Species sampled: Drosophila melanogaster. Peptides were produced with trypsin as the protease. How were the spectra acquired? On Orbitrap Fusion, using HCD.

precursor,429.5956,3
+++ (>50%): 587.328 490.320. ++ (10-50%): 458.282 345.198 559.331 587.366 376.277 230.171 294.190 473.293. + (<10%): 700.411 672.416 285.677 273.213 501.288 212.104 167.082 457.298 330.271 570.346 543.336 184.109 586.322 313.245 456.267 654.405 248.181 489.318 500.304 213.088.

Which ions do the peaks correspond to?
376.28 [y1 +K[TMT6plex]], 490.32 [y2 +N], 294.19 [y3(2+) +P], 345.20 [b1 +[TMT6plex]-D], 458.28 [b2 +L], 587.33 [b3 +E], 700.41 [b4 +I], 473.29 [y2-NH3], 570.35 [y3-NH3], 285.68 [y3-NH3(2+)], 559.33 [a3], 672.42 [a4], 184.11 [internal PN-CO], 212.10 [internal PN], 230.17 [tag ion]

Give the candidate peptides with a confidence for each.
[TMT6plex]-DLEIPNK[TMT6plex]
Assignment confidence: 0.99